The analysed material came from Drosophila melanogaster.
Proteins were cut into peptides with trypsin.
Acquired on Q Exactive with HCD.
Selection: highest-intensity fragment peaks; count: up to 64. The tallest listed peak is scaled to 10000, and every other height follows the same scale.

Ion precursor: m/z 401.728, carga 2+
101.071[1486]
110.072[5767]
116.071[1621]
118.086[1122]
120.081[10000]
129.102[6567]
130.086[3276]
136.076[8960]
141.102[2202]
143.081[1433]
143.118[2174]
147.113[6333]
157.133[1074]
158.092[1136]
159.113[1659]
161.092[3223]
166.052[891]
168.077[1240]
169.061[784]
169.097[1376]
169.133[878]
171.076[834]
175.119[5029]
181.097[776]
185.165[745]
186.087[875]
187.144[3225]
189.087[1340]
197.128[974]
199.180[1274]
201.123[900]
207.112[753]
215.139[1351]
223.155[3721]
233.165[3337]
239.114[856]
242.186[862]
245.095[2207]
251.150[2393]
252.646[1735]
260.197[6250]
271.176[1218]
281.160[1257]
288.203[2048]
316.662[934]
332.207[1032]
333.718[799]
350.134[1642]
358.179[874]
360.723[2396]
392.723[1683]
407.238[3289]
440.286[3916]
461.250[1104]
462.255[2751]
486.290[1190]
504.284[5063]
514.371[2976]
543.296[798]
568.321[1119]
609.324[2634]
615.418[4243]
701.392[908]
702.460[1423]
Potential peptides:
* QGLPM(+15.99)LK (very high, 99%)
Mods: oxidation on M5
Intensity explained: 30%
Bonds covered: 4 of 6
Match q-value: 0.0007
Protein: Purple acid phosphatase (Dmel\CG1637, Q9VZ58)
Position in protein: 318-324
Organism: Drosophila melanogaster
Precursor neutral mass: 801.441 Da
What each peak is:
101.071  a1
129.102  y1-H2O
130.086  y1-NH3
147.113  y1
158.092  a2
168.077  b2-H2O
169.061  b2-NH3
186.087  b2
242.186  y2-H2O
252.646  y4++
260.197  y2
271.176  a3
281.160  b3-H2O
358.179  int LPM(+15.99)
392.723  parent-H2O++
440.286  y4-CH4SO
504.284  y4